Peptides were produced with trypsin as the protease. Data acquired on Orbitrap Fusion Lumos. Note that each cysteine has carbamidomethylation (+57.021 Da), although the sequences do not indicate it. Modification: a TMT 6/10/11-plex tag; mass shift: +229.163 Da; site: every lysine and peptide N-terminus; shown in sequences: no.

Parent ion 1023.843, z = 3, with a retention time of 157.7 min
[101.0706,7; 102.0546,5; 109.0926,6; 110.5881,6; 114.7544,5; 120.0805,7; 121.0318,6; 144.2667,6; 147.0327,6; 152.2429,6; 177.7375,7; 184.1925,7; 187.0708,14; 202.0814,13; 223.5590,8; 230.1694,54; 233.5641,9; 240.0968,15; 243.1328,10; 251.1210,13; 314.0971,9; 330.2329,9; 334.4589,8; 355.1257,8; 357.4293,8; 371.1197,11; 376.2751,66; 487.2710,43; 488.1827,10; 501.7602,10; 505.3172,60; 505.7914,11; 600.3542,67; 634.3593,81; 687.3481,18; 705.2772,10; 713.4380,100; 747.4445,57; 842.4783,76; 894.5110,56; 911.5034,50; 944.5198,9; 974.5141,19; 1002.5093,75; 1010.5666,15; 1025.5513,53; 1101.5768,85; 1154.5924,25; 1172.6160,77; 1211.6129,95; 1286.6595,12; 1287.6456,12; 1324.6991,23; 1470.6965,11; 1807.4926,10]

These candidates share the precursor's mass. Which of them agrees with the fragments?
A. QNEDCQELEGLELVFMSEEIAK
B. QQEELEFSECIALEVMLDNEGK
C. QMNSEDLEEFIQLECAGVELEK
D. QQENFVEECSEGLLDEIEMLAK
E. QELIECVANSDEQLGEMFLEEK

It's E: QELIECVANSDEQLGEMFLEEK.

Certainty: confident, 99%
Fragment ions:
b(4)	713.4380
y(8)	1211.6129
b(7)	1101.5768
y(3)	634.3593
b(8)	1172.6160
b(5)	842.4783
b(6)	1002.5093
b(3)	600.3542
y(1)	376.2751
y(2)	505.3172
y(4)	747.4445
y(5)	894.5110
cleaved tag	230.1694
y(6)	1025.5513
b(2)	487.2710
y(7)	1154.5924
y(9)	1324.6991
a(6)	974.5141
internal GE	187.0708
internal NS	202.0814
b(9)	1286.6595
b(11)-H2O	1470.6965
internal EL	243.1328
a(1)	330.2329
immonium F	120.0805
immonium Q	101.0706
immonium E	102.0546